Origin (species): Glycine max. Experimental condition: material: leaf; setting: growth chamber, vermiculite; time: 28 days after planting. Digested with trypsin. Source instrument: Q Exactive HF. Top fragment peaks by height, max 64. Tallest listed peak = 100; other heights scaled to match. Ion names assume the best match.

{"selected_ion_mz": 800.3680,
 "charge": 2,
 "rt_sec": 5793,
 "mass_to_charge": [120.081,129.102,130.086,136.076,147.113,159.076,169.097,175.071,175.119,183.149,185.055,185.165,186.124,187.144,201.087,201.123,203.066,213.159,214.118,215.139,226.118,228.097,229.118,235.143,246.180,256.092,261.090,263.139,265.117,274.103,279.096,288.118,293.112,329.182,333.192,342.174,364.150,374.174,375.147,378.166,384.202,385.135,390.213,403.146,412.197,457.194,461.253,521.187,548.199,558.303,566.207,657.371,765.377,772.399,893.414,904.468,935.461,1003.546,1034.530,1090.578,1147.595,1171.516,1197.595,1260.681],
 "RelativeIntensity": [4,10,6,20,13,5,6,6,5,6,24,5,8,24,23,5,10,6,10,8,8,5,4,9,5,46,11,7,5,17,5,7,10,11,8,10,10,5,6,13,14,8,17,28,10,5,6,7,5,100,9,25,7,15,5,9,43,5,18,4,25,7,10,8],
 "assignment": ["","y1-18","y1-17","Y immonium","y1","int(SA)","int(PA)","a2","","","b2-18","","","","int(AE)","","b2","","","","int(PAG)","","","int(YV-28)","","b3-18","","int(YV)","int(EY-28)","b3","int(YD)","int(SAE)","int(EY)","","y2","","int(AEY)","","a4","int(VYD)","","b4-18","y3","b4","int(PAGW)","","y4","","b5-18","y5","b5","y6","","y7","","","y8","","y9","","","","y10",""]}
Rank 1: DSAEYVYDVPAGWK [99%]
Modified residues: none; Molecular formula: C74H102N16O24; Precursor error: -2.4 ppm